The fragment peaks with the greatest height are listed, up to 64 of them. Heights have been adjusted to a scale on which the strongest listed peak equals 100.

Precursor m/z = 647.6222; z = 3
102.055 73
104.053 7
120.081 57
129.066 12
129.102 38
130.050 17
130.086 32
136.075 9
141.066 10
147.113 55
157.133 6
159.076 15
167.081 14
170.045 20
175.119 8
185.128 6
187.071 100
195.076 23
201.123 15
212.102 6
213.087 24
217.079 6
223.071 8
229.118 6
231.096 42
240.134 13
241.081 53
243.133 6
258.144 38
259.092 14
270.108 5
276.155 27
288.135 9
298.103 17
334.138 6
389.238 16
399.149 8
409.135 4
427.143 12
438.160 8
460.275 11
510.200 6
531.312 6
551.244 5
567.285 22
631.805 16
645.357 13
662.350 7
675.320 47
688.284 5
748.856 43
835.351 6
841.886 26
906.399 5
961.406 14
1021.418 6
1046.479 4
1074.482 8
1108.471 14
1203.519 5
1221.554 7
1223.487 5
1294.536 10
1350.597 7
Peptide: EEGEFSEAREDMAALEK (99%)
Mods: none
Molecular formula: C80H125N21O33S
Monoisotopic mass: 1939.8469 Da
Observed mass: 1939.845 Da
Residues the ladder does not order: G3-E4, A8-D11
What each peak is:
147.113 → y(1) +K
276.155 → y(2) +E
389.238 → y(3) +L
460.275 → y(4) +A
531.312 → y(5) +A
662.350 → y(6) +M
567.285 → y(10)++
631.805 → y(11)++ +E
675.320 → y(12)++ +S
748.856 → y(13)++ +F
841.886 → y(15)++ +GE
906.399 → y(16)++ +E
259.092 → b(2) +EE
129.102 → y(1)-H2O
130.086 → y(1)-NH3
258.144 → y(2)-H2O
241.081 → b(2)-H2O
298.103 → b(3)-H2O
427.143 → b(4)-H2O
102.055 → a(1)
231.096 → a(2)
157.133 → internal AL-CO
159.076 → internal EG-CO
185.128 → internal AL
187.071 → internal EG
217.079 → internal SE
243.133 → internal LE
334.138 → internal GEF
104.053 → Imm-M
120.081 → Imm-F

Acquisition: organism=Homo sapiens. Conditions of this sample: run type: fraction series; material: post-mortem brain tissue; clinical group: dementia; fraction: ERLIC fraction 13. The peptide ions were fragmented by HCD.